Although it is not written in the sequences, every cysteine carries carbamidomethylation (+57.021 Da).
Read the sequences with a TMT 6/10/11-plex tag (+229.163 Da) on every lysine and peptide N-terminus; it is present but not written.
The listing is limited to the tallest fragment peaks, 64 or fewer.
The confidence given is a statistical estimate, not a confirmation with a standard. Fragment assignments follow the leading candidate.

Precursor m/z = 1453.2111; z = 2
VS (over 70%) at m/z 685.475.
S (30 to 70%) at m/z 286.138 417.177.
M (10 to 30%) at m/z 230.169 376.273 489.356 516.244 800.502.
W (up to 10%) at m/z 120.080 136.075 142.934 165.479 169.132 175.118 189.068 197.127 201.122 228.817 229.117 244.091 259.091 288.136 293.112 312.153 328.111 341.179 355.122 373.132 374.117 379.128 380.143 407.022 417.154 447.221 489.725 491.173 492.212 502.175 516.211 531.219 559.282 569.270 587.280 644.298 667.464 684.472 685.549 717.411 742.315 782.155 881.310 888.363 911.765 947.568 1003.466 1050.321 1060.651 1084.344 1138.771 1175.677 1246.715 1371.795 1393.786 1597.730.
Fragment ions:
376.273 y1+
489.356 y2+
685.475 y4+
800.502 y5+
947.568 y6+
1060.651 y7+
1175.677 y8+
1246.715 y9+
1393.786 y10+
667.464 y4-H2O+
169.132 int. PV-CO
197.127 int. PV
201.122 int. EV-CO
229.117 int. EV
244.091 int. AGD
259.091 int. EE
293.112 int. YE
312.153 int. DPV
373.132 int. AGDE
374.117 int. DEE
380.143 int. ESY
447.221 int. EVFA
120.080 immonium F
136.075 immonium Y
230.169 tag ion
Putative peptide: GM(+15.99)VAGDEESYEVFADLFDPVIK
Confidence in the match: probable
Modified residues: oxidation on M2; Matched intensity: 57%; Cleavages seen: 9 of 21; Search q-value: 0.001; Peptide ends: one end was not made by the enzyme

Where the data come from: The protease used was trypsin. Fragmentation was done with HCD.